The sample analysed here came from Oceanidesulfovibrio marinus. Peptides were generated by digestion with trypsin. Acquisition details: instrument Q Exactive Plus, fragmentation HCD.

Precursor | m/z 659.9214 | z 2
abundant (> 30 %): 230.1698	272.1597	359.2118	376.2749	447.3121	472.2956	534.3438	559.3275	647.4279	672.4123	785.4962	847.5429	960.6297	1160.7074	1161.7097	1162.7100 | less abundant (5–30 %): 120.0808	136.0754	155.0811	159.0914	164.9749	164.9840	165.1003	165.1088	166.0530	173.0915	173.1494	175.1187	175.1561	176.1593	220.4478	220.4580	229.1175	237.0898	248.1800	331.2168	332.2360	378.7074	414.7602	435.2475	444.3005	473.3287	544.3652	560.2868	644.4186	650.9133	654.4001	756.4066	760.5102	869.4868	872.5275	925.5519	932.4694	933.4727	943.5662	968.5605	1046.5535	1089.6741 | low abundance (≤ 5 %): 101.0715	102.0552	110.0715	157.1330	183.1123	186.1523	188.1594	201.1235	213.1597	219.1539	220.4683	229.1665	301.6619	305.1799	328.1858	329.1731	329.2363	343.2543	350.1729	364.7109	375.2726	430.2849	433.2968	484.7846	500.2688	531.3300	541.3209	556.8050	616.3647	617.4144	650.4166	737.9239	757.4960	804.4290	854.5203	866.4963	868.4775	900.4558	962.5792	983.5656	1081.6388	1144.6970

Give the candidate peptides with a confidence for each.
1) (tmt)-ELSLLSAK(tmt) [very high, 99%]

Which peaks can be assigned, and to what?
whole tag	230.17
b1	359.21
y1	376.27
y3	534.34
int LSA	272.16
b2	472.30
b5	785.50
b3	559.33
y4	647.43
b4	672.41
y6	847.54
y2	447.31
y7	960.63
parent-18^2	650.91
y5	760.51
a1	331.22
b6	872.53
a2	444.30
b4-18	654.40
a4	644.42
b7	943.57
b7-18	925.55
b6-18	854.52
imm. E	102.06
a3	531.33
a5	757.50
b3-18	541.32
int LS	201.12
int LS-18	183.11
y2-17	430.28